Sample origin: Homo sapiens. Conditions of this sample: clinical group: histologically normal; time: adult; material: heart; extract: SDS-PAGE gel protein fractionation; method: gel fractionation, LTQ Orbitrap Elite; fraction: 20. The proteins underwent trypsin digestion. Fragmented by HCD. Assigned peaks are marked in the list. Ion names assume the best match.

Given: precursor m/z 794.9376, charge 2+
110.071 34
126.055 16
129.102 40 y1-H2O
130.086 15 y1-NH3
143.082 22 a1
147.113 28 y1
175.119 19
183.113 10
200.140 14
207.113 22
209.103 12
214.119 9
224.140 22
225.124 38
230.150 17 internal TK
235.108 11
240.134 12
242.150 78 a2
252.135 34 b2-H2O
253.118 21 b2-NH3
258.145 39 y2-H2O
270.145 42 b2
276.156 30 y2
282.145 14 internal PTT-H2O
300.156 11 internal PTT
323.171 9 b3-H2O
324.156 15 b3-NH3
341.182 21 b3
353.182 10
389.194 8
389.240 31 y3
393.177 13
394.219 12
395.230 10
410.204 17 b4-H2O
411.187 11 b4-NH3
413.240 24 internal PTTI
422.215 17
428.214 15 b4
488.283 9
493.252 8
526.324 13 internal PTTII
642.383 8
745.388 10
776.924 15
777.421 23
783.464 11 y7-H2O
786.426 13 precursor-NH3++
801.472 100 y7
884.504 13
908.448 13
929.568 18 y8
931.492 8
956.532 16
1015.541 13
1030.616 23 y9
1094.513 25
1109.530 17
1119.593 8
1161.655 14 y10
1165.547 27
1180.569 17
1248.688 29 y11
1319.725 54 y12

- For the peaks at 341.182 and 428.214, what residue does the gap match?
  The gap amounts to 87.032; the matching residue is serine (S) at residue mass 87.032.

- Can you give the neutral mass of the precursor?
  Subtract 1.00728 from the m/z and multiply the result by 2: 1587.861 Da.

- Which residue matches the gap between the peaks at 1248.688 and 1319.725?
  The interval measures 71.037 and matches alanine (A), residue mass 71.037.

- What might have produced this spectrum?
  (+42.01)-QVASMTKPTTIIEK [confident, 99%]